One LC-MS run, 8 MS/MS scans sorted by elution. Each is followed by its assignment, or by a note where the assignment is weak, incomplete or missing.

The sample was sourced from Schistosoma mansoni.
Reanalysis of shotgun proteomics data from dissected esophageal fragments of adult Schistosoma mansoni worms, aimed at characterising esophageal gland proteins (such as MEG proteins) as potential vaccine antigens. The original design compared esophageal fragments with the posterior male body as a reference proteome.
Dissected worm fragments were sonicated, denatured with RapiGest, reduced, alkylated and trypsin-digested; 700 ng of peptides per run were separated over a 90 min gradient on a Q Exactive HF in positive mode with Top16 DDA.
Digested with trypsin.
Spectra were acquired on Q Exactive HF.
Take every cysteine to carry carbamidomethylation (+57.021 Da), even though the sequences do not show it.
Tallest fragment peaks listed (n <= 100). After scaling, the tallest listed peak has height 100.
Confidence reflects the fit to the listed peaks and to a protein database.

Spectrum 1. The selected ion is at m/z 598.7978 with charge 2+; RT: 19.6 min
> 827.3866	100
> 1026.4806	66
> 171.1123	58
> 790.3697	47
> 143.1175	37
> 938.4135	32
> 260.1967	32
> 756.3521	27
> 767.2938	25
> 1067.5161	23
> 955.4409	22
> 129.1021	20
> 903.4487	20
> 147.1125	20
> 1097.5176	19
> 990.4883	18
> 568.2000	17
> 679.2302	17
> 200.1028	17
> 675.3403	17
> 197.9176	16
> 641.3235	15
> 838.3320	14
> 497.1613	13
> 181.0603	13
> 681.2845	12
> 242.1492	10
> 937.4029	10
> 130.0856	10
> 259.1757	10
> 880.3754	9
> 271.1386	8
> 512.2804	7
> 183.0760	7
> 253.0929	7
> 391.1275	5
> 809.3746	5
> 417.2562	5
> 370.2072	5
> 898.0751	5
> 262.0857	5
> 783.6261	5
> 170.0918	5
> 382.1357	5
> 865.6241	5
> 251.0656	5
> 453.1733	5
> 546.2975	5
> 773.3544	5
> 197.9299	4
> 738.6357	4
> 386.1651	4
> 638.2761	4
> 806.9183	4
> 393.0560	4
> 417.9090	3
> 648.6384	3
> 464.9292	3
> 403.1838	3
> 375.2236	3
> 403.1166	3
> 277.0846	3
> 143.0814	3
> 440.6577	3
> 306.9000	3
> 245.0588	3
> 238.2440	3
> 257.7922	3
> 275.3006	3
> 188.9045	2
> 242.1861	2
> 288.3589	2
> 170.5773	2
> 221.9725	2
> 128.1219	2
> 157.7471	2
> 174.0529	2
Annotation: y1+ 147.11 | y2+ 260.20 | y3+ 375.22 | y4+ 512.28 | y5+ 641.32 | y6+ 756.35 | y7+ 827.39 | y8+ 955.44 | y9+ 1026.48 | y10+ 1097.52 | b2+ 171.11 | b3+ 242.15 | b4+ 370.21 | b9+ 937.40 | y1-H2O+ 129.10 | y1-NH3+ 130.09 | y2-H2O+ 242.19 | y7-H2O+ 809.37 | y8-NH3+ 938.41 | a2+ 143.12 | internal AA 143.08 | internal AQ 200.10 | internal HD 253.09 | internal AAQ 271.14 | internal DEH 382.14 | internal AQAD 386.17 | internal ADEH 453.17 | internal DEHD 497.16
Peptide candidates:
1. VAAQADEHDIK, probability 0.99
Likely co-fragmented peptide: NM[+15.9949]EATGGQSIDEENRK (3+, m/z 598.93): b2+ 262.09 | b3+ 391.13 | y3+ 417.26 | y4+ 546.30 | y5+ 675.34 | y6+ 790.37 | y7+ 903.45 | y8+ 990.49

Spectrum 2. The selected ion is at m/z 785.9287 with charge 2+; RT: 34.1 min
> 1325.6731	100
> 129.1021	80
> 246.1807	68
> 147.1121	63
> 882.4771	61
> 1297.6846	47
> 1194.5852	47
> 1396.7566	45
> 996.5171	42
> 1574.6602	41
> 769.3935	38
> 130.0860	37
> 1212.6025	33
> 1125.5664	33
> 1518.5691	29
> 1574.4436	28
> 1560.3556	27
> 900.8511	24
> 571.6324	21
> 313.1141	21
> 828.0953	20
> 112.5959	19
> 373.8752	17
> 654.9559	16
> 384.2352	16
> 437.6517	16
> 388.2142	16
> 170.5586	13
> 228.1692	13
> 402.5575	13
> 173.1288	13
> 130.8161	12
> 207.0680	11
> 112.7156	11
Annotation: y1+ 147.11 | y2+ 246.18 | b3+ 384.24 | b6+ 769.39 | b7+ 882.48 | b8+ 996.52 | b9+ 1125.57 | b10+ 1212.60 | b11+ 1325.67 | y1-H2O+ 129.10 | y1-NH3+ 130.09 | y2-H2O+ 228.17 | y12-H2O+ 1396.76 | b10-H2O+ 1194.59 | a11+ 1297.68
Peptide candidates:
1. RQVEQQLNESLVK, probability 0.99

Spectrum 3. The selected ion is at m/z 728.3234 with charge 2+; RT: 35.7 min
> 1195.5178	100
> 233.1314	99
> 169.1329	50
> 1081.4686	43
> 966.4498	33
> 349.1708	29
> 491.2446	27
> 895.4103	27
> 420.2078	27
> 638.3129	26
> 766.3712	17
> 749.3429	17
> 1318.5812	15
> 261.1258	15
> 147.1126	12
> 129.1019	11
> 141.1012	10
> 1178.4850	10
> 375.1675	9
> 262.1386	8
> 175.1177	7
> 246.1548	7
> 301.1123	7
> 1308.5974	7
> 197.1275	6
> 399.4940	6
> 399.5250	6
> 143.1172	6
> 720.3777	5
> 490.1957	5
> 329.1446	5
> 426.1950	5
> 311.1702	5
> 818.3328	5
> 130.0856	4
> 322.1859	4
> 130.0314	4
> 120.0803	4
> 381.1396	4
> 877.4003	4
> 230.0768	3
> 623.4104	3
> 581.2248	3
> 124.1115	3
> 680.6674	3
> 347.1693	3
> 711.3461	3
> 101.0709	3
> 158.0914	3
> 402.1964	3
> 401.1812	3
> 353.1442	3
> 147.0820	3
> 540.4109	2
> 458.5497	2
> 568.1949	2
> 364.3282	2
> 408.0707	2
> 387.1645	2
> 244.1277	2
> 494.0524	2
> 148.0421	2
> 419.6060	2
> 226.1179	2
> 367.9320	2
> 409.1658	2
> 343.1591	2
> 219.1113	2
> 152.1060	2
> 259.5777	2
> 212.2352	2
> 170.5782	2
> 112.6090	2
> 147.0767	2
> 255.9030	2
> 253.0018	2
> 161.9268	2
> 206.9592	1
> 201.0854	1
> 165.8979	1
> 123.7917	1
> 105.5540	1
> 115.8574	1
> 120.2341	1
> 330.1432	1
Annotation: y1+ 147.11 | y2+ 262.14 | y3+ 349.17 | y4+ 420.21 | y5+ 491.24 | y6+ 638.31 | y7+ 766.37 | y8+ 895.41 | y9+ 966.45 | y10+ 1081.47 | y11+ 1195.52 | y12+ 1308.60 | b2+ 261.13 | b3+ 375.17 | b4+ 490.20 | b7+ 818.33 | y1-H2O+ 129.10 | y1-NH3+ 130.09 | y2-H2O+ 244.13 | y4-H2O+ 402.20 | y7-NH3+ 749.34 | y8-H2O+ 877.40 | y11-NH3+ 1178.49 | b2-CH4SO+ 197.13 | b3-CH4SO+ 311.17 | b4-CH4SO+ 426.20 | a2+ 233.13 | internal AE 201.09 | internal FA 219.11 | internal ND 230.08 | internal NDA 301.11 | internal AEQ 329.14 | internal IND 343.16 | internal QFA 347.17 | imm. Q 101.07 | imm. F 120.08
Peptide candidates:
1. M[+15.9949]INDAEQFAASDK, probability 0.99

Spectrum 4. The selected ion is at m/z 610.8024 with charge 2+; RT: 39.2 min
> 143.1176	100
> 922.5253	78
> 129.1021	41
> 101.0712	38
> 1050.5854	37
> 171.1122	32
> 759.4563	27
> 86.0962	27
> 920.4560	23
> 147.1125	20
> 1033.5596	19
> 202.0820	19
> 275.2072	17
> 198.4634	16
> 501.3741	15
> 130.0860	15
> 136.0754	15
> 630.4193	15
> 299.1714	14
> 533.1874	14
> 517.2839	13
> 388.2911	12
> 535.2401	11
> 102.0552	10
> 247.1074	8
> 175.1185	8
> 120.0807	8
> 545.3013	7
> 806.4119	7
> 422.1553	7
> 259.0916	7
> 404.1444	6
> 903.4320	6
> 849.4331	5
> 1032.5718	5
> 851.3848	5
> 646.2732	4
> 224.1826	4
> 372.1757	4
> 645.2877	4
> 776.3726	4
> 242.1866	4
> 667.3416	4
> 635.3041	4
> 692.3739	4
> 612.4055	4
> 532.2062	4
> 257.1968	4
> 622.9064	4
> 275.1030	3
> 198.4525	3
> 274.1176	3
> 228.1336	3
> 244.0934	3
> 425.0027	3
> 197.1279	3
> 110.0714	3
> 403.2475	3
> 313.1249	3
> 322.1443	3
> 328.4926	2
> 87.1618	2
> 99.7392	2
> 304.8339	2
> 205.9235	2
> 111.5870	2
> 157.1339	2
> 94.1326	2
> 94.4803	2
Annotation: y1+ 175.12 | y5+ 545.30 | y6+ 692.37 | y7+ 806.41 | y8+ 920.46 | b2+ 202.08 | y8-NH3+ 903.43 | imm. L/I 86.10 | imm. E 102.06 | imm. F 120.08
Peptide candidates:
1. SNVNNFEAIGR, probability 0.90
Likely co-fragmented peptide: AVQYEELLKK (2+, m/z 610.85): y1+ 147.11 | b2+ 171.11 | y2+ 275.21 | b3+ 299.17 | y3+ 388.29 | y4+ 501.37 | y5+ 630.42 | y6+ 759.46 | y7+ 922.53 | y8+ 1050.59

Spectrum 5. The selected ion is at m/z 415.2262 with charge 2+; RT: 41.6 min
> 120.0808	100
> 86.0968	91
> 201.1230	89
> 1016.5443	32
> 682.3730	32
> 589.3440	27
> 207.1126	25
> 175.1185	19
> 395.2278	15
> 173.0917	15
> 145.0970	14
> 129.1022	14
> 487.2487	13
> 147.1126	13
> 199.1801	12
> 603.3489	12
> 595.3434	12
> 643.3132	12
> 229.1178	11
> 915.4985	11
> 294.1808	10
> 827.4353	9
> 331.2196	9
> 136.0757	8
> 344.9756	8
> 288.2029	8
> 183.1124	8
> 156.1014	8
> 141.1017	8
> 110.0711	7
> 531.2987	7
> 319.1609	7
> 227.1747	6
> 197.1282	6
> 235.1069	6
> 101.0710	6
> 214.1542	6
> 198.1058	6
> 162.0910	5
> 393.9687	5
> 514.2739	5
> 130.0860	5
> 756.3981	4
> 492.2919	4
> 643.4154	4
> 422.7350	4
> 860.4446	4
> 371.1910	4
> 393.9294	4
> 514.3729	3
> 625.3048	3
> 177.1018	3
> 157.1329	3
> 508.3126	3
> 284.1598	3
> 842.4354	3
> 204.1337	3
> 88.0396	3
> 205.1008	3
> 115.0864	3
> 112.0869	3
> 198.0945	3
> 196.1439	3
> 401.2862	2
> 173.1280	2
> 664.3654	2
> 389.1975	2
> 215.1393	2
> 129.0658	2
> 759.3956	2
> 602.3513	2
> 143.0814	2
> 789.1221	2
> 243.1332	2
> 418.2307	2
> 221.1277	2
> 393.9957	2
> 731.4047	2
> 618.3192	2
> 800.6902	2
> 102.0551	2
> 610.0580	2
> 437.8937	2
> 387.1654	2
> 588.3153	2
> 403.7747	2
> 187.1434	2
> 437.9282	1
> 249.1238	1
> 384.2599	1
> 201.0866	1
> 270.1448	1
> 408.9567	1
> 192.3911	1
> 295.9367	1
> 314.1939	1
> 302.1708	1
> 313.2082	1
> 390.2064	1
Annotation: y1+ 147.11 | y2+ 294.18 | y3+ 395.23 | y4+ 508.31 | y5+ 595.34 | y6+ 682.37 | b2+ 235.11 | y1-H2O+ 129.10 | y1-NH3+ 130.09 | y6-H2O+ 664.37 | a2+ 207.11 | internal SIT-H2O 284.16 | internal SIT 302.17 | imm. L/I 86.10 | imm. F 120.08
Peptide candidates:
1. FSSITFK, probability 0.99

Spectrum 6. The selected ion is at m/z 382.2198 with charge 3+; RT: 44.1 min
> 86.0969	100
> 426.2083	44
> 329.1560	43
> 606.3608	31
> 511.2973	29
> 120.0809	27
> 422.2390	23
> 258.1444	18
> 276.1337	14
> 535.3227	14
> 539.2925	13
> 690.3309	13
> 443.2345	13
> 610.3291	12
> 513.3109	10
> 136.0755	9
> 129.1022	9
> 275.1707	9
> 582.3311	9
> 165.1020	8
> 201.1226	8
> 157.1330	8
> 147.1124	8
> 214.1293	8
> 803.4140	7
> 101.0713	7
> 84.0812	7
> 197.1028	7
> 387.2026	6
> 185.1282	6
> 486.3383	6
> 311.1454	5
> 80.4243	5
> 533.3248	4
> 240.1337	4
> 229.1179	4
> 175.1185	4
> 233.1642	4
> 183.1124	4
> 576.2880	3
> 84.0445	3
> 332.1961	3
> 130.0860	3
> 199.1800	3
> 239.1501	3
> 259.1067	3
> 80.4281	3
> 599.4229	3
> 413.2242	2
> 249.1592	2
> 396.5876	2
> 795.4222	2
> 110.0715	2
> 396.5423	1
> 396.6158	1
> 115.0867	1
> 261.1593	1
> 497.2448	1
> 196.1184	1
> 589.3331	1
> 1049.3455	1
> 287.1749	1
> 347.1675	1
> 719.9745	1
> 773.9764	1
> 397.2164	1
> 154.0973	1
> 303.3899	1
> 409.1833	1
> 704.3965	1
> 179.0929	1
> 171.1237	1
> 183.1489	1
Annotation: y1+ 147.11 | y2+ 275.17 | y3+ 422.24 | y4+ 535.32 | y5+ 606.36 | b2+ 214.13 | b3+ 329.16 | b4+ 426.21 | b5+ 539.29 | b6+ 610.33 | y1-H2O+ 129.10 | y1-NH3+ 130.09 | y2-NH3+ 258.14 | y5-NH3+ 589.33 | b2-H2O+ 196.12 | b2-NH3+ 197.10 | b3-H2O+ 311.15 | b4-NH3+ 409.18 | a5+ 511.30 | a6+ 582.33 | internal IA-CO 157.13 | internal IA 185.13 | internal LF-CO 233.16 | internal LF 261.16 | internal FQ 276.13 | internal ALF 332.20 | imm. Q-NH3 84.04 | imm. K-NH3 84.08 | imm. L/I 86.10 | imm. Q 101.07 | imm. F 120.08
Peptide candidates:
1. GRDPIALFQK, probability 0.99

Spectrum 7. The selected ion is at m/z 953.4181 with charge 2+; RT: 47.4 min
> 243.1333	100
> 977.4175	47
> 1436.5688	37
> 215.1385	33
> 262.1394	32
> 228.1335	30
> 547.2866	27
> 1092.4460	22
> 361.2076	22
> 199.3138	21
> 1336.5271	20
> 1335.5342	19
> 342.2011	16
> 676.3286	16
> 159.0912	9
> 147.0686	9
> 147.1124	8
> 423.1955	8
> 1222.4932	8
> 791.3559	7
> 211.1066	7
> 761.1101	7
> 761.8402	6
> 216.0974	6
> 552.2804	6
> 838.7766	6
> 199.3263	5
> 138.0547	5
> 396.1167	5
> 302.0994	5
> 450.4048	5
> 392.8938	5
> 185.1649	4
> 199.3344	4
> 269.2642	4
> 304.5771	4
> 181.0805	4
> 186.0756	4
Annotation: y1+ 147.11 | y2+ 262.14 | y3+ 361.21 | y4+ 547.29 | y5+ 676.33 | y6+ 791.36 | y8+ 977.42 | y9+ 1092.45 | y11+ 1335.53 | y12+ 1436.57 | b2+ 243.13 | b3+ 342.20 | a2+ 215.14 | internal TN 216.10 | internal VQ 228.13 | internal EDG 302.10 | imm. W 159.09 | y11+ isotope 1336.53
Peptide candidates:
1. LEVQTNEDGEDEWVDK, probability 0.99

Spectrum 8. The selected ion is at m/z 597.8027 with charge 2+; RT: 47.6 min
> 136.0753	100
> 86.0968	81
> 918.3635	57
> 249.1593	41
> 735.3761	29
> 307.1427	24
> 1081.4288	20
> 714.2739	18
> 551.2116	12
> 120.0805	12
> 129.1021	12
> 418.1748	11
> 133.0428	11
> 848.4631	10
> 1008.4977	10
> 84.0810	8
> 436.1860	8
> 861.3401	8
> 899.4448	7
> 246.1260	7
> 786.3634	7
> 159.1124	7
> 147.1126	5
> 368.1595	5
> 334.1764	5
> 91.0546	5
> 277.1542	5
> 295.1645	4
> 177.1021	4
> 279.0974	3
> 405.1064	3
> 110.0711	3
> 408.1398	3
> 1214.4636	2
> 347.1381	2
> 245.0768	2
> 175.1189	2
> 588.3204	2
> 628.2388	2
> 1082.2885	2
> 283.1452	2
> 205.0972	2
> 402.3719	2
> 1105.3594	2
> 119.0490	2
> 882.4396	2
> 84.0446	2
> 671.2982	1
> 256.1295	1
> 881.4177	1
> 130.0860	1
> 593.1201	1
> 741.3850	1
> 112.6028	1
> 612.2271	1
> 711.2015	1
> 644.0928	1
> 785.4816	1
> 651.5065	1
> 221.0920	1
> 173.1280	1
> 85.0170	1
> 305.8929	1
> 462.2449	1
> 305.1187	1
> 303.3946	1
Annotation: y1+ 175.12 | y6+ 735.38 | y7+ 848.46 | y8+ 1008.50 | b3+ 347.14 | a2+ 159.11 | imm. E-H2O 84.04 | imm. L/I 86.10 | imm. F 120.08 | imm. C(cam) 133.04
Peptide candidates:
1. SVCIGVEQFR, probability 0.80
2. another sequence or form, probability 0.20
Likely co-fragmented peptide: IYGFYDECK (2+, m/z 597.76): y1+ 147.11 | b2+ 277.15 | y2+ 307.14 | b3+ 334.18 | y3+ 436.19 | y4+ 551.21 | y5+ 714.27 | y6+ 861.34 | y7+ 918.36 | y8+ 1081.43